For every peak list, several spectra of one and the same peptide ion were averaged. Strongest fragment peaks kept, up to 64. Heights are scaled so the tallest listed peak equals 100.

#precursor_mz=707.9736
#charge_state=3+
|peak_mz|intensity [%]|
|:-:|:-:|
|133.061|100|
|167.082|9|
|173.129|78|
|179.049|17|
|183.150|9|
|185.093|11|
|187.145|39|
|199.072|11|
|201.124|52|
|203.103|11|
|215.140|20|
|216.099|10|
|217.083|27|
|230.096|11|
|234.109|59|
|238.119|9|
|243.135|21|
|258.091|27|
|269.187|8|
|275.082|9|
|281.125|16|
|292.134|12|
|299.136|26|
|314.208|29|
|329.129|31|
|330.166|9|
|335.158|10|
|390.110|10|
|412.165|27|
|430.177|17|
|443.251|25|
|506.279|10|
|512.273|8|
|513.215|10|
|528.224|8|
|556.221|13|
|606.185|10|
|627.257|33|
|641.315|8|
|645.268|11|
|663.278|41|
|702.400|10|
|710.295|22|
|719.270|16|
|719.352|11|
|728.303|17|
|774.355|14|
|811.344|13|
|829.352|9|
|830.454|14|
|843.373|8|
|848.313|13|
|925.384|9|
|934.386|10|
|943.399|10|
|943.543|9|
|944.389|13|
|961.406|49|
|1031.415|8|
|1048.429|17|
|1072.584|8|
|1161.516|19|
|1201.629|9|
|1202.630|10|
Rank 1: SLLESEDC(cam)NLPSNPC(cam)ATTN (99%)
PTMs: carbamidomethylation on C8 and carbamidomethylation on C15
Chemical formula: C84H136N24O36S2
Matched intensity: 71%
Protein: Keratin, type I cuticular Ha1 (KRT31, Q15323)
Organism: Homo sapiens
Order not shown by the fragments: S1-L2, S5-D7, P11-N13, P14-A16
Explained peaks: 133.061 = y1, 173.129 = a2, 234.109 = y2, 201.124 = b2, 961.406 = y9, 663.278 = y6, 627.257 = int. PSNPC(cam)A, 329.129 = int. PC(cam)A, 314.208 = b3, 258.091 = int. PC(cam), 217.083 = y2-NH3, 299.136 = int. PSN, 443.251 = b4, 243.135 = int. LE, 215.140 = int. LE-CO, 1161.516 = b10, 430.177 = int. PC(cam)AT, 1048.429 = b9, 281.125 = int. PSN-H2O, 774.355 = b7, 944.389 = y9-NH3, 556.221 = int. PSNPC(cam), 645.268 = y6-H2O, 185.093 = int. PS, 230.096 = int. PC(cam)-CO, 203.103 = int. TT, 216.099 = y2-H2O, 390.110 = int. DC(cam)N, 934.386 = b8, 335.158 = y3, 943.399 = y9-H2O, 275.082 = int. C(cam)N, 167.082 = int. PS-H2O, 330.166 = int. LES, 512.273 = b5-H2O, 641.315 = b6-H2O

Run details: The sample is from Homo sapiens. MS/MS fragmentation: HCD.